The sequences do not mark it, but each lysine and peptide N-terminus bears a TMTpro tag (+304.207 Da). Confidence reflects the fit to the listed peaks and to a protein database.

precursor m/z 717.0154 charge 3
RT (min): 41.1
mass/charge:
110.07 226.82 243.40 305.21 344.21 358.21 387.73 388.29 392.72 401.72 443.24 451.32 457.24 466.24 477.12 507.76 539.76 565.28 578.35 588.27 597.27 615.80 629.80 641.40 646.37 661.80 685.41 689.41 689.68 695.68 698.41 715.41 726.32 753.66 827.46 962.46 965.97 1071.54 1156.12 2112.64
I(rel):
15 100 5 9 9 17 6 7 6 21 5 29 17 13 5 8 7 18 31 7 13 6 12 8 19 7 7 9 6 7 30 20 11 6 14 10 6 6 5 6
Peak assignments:
451.32	y1+ +K
641.40	y2+ +W(+3.99)
698.41	y3+ +G
827.46	y4+ +E
1071.54	y6+ +DE
578.35	b3+ +TTA
715.41	b4+ +H
358.21	b4++
401.72	b5++ +S
466.24	b6++ +E
539.76	b7++ +M(+15.99)
597.27	b8++ +D
661.80	b9++ +E
726.32	b10++ +E
392.72	b5-H2O++
457.24	b6-H2O++
588.27	b8-H2O++
695.68	precursor-CH4SO+++
110.07	imm. H
305.21	tag ion
Best candidate: TTAHSEM(+15.99)DEEGW(+3.99)K
Reliability: fairly confident
Not ruled out: none
Mass error: -2.2 ppm | Intensity explained: 53% | Backbone bonds with an ion: 10 of 12 | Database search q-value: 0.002 | Protein match: Methyl-accepting chemotaxis protein (mcp, Q6MNZ1) | Protein positions: 620-632 | Species: Bdellovibrio bacteriovorus | Precursor neutral mass: 2148.024 Da

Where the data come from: The digesting enzyme was trypsin. The instrument in this experiment was Orbitrap Fusion Lumos.